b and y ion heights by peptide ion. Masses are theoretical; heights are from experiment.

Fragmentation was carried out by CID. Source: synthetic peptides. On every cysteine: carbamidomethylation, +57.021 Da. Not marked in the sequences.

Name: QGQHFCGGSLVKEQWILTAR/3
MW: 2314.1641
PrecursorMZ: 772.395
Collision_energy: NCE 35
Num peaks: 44
226.1060 3 b4++
246.1561 6 y2
287.1896 2 y5++
314.1459 6 b3
347.2037 19 y3
380.2292 5 y6++
408.1663 1 b7++
444.2585 3 y7++
451.2048 6 b4
460.2878 40 y4
480.1931 6 b9++
536.7351 7 b10++
572.8273 42 y9++
573.3719 75 y5
586.2693 9 b11++
598.2732 10 b5
622.3615 17 y10++
650.3168 7 b12++
722.4196 15 y12++
750.9303 29 y13++
758.3039 14 b6
759.4512 69 y6
778.8674 1 b14++
779.4410 14 y14++
815.3253 4 b7
859.4564 56 y15++
872.3468 10 b8
887.5098 48 y7
928.4490 12 b16++
932.9905 100 y16++
959.3788 9 b9
1001.5200 56 y17++
1016.5524 94 y8
1035.5149 10 b18++
1065.5493 13 y18++
1072.4629 9 b10
1094.0601 10 y19++
1144.6473 41 y9
1171.5312 8 b11
1243.7157 11 y10
1299.6262 5 b12
1356.7998 2 y11
1428.6688 1 b13
1443.8318 1 y12

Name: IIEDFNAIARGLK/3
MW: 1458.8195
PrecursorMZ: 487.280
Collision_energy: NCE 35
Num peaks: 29
147.1128 1 y1
227.1754 5 b2
237.1634 1 y4++
260.1969 1 y2
272.6819 1 y5++
317.2183 1 y3
329.2239 1 y6++
356.2180 1 b3
364.7425 1 y7++
421.7640 1 y8++
471.2449 1 b4
473.3195 1 y4
495.2982 2 y9++
544.3566 1 y5
572.3115 1 b10++
600.8222 1 b11++
617.3329 100 y11++
657.3643 1 b12++
657.4406 1 y6
673.8750 8 y12++
728.4777 1 y7
732.3563 1 b6
803.3934 1 b7
842.5207 1 y8
916.4775 1 b8
987.5146 1 b9
989.5891 1 y9
1143.6157 1 b10
1200.6372 1 b11

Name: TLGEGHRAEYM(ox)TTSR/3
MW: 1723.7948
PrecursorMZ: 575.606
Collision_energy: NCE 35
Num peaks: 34
175.1190 1 y1
215.1390 4 b2
262.1510 1 y2
272.1605 1 b3
298.1454 1 b6++
363.1987 1 y3
376.1959 1 b7++
387.6762 1 y6++
401.2031 1 b4
411.7145 1 b8++
452.1975 1 y7++
458.2245 1 b5
464.2463 1 y4
476.2358 2 b9++
487.7160 1 y8++
557.7675 6 b10++
565.7666 7 y9++
595.2834 1 b6
611.2817 1 y5
631.2852 2 b11++
634.2960 4 y10++
662.8068 18 y11++
681.8090 1 b12++
727.3281 6 y12++
732.3328 1 b13++
751.3846 1 b7
755.8388 100 y13++
774.3451 2 y6
775.8488 1 b14++
812.3808 2 y14++
822.4217 1 b8
903.3876 1 y7
951.4643 1 b9
974.4247 1 y8

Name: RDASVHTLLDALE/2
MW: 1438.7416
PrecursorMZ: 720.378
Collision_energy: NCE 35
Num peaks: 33
261.1445 1 y2
272.1353 1 b2
332.1816 1 y3
333.6695 1 b6++
343.1725 1 b3
384.1934 5 b7++
430.2045 1 b4
440.7354 8 b8++
447.2086 1 y4
456.2453 1 y8++
497.2774 8 b9++
505.7795 1 y9++
529.2729 6 b5
549.2955 1 y10++
554.7909 55 b10++
560.2926 2 y5
590.3094 100 b11++
642.3275 1 y12++
646.8515 39 b12++
666.3318 9 b6
673.3767 2 y6
767.3795 16 b7
774.4244 2 y7
880.4636 9 b8
911.4833 5 y8
993.5476 8 b9
1010.5517 1 y9
1097.5837 1 y10
1108.5746 4 b10
1168.6208 1 y11
1179.6117 4 b11
1283.6478 1 y12
1292.6957 1 b12

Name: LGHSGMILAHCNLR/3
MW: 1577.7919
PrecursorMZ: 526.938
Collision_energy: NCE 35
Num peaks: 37
171.1128 1 b2
175.1190 4 y1
198.1055 1 b4++
288.2030 2 y2
292.1365 1 b6++
308.1717 11 b3
348.6785 1 b7++
350.1714 26 y5++
385.6899 13 y6++
395.2037 8 b4
402.2459 18 y3
405.2206 2 b8++
442.2320 8 y7++
452.2252 3 b5
498.7740 7 y8++
509.2686 34 b10++
562.2766 27 y4
564.2943 4 y9++
583.2657 7 b6
589.2839 13 b11++
592.8050 21 y10++
636.3210 100 y11++
646.3054 2 b12++
696.3497 11 b7
699.3355 25 y5
702.8474 5 b13++
704.8505 14 y12++
733.3612 11 y13++
770.3726 16 y6
809.4338 5 b8
880.4709 7 b9
883.4567 6 y7
996.5408 1 y8
1017.5298 1 b10
1177.5605 1 b11
1184.6027 1 y10
1271.6348 1 y11

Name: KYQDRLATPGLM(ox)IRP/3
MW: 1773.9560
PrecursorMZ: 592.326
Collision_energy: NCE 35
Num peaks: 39
193.1315 1 y3++
268.1292 1 b4++
272.1717 1 y2
292.1656 2 b2
323.1913 1 y5++
346.1797 1 b5++
385.2558 3 y3
400.2284 39 y7++
420.2242 1 b3
438.2403 6 b7++
450.7522 5 y8++
486.2708 4 y9++
488.7642 22 b8++
532.2912 7 y4
535.2511 10 b4
537.2905 4 b9++
542.8128 3 y10++
565.8013 16 b10++
620.8633 13 y11++
622.3433 5 b11++
645.3752 3 y5
678.3768 7 y12++
691.3522 2 b5
695.8610 3 b12++
702.3967 9 y6
742.4061 33 y13++
752.4030 4 b13++
799.4495 34 y7
804.4363 2 b6
823.9378 100 y14++
830.4536 6 b14++
875.4734 4 b7
900.4971 6 y8
971.5342 1 y9
976.5211 7 b8
1073.5739 1 b9
1084.6183 1 y10
1130.5953 1 b10
1390.7147 1 b12

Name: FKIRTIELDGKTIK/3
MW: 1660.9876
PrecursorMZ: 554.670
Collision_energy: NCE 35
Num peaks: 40
181.1259 1 y3++
195.1310 1 b3++
245.1734 1 y4++
260.1969 4 y2
273.1815 7 b4++
273.6841 7 y5++
276.1707 12 b2
331.1976 7 y6++
361.2445 7 y3
380.2474 13 b6++
387.7396 17 y7++
389.2547 6 b3
444.7687 22 b7++
452.2609 4 y8++
489.3395 5 y4
501.3108 33 b8++
508.8029 7 y9++
545.3558 100 b4
546.3610 54 y5
558.8242 2 b9++
559.3268 1 y10++
587.3350 5 b10++
637.3774 20 y11++
646.4035 8 b5
651.3824 22 b11++
661.3879 46 y6
693.9194 95 y12++
701.9062 14 b12++
757.9669 22 y13++
758.4483 56 b13++
759.4875 22 b6
774.4720 24 y7
888.5302 15 b7
903.5146 10 y8
1001.6143 3 b8
1016.5986 1 y9
1116.6411 5 b9
1117.6464 3 y10
1173.6626 1 b10
1301.7576 1 b11

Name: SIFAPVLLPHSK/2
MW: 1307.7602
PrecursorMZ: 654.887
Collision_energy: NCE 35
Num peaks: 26
201.1234 6 b2
234.1448 3 y2
348.1918 25 b3
371.2037 4 y3
397.2502 2 y7++
419.2289 19 b4
445.7766 30 y8++
468.2565 60 y4
481.2951 8 y9++
516.2817 1 b5
538.3186 3 b10++
554.8293 55 y10++
581.3406 24 y5
611.3713 6 y11++
615.3501 5 b6
694.4246 9 y6
728.4341 6 b7
793.4930 3 y7
841.5182 6 b8
890.5458 100 y8
938.5710 13 b9
961.5829 12 y9
1075.6299 3 b10
1108.6514 19 y10
1162.6619 3 b11
1221.7354 1 y11

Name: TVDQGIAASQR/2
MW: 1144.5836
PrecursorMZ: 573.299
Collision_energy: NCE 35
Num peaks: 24
175.1190 2 y1
201.1234 15 b2
266.6455 1 y5++
303.1775 7 y2
316.1503 9 b3
323.1876 1 y6++
390.2096 46 y3
415.7276 3 y8++
444.2089 11 b4
461.2467 42 y4
473.2411 42 y9++
501.2303 6 b5
522.7753 1 y10++
532.2838 100 y5
614.3144 21 b6
645.3679 16 y6
685.3515 13 b7
702.3893 48 y7
756.3887 16 b8
830.4479 16 y8
843.4207 3 b9
945.4749 67 y9
971.4792 3 b10
1044.5432 1 y10